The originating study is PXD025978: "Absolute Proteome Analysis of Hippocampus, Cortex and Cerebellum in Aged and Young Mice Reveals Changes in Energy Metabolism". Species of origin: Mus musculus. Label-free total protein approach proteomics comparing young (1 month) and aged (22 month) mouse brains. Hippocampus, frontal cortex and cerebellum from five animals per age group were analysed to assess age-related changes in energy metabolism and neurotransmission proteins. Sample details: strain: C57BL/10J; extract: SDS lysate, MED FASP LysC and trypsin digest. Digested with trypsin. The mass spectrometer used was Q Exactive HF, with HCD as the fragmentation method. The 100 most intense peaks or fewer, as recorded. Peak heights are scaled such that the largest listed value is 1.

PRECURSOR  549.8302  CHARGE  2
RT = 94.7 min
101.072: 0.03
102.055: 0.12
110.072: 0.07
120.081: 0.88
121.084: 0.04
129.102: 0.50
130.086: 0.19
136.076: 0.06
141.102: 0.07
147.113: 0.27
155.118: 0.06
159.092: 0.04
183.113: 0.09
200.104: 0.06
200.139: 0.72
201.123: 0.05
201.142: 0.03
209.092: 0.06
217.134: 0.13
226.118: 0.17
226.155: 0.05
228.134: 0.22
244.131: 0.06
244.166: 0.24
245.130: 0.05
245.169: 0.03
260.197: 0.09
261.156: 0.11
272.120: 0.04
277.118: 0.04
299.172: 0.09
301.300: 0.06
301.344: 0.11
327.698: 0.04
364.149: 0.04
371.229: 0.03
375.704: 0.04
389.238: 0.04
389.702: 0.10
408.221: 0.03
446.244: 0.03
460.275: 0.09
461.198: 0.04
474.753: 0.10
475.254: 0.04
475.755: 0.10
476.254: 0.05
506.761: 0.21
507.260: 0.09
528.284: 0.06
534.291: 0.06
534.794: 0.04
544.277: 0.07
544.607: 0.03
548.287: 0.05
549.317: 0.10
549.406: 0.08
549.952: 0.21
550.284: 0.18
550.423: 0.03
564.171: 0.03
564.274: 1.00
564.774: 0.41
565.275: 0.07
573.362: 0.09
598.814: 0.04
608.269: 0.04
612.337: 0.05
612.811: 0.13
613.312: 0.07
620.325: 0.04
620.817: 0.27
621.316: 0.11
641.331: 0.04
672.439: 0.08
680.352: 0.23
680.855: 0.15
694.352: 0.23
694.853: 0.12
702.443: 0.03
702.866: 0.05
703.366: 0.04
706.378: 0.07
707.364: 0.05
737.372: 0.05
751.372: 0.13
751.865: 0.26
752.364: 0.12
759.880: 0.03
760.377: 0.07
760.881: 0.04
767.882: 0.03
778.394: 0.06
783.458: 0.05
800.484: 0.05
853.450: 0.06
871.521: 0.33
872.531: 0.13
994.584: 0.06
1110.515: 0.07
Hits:
  NIAQVLAELK (almost certain, 99%)
Explained intensity: 27% | Bond coverage: 8 of 9 | Precursor neutral mass: 1097.646 Da | Termini: one end was not made by the enzyme | Residues the ladder does not order: N1-I2
Interpreted peaks:
ion	m/z
y(1) +K	147.113
y(2) +L	260.197
y(3) +E	389.238
y(4) +A	460.275
y(5) +L	573.362
y(6) +V	672.439
y(7) +Q	800.484
y(8) +A	871.521
b(2) +NI	228.134
b(3) +A	299.172
y(1)-H2O	129.102
y(1)-NH3	130.086
y(3)-H2O	371.229
y(7)-NH3	783.458
a(2)	200.139
immonium Q	101.072
immonium E	102.055
a(2) isotope	201.142
y(8) isotope	872.531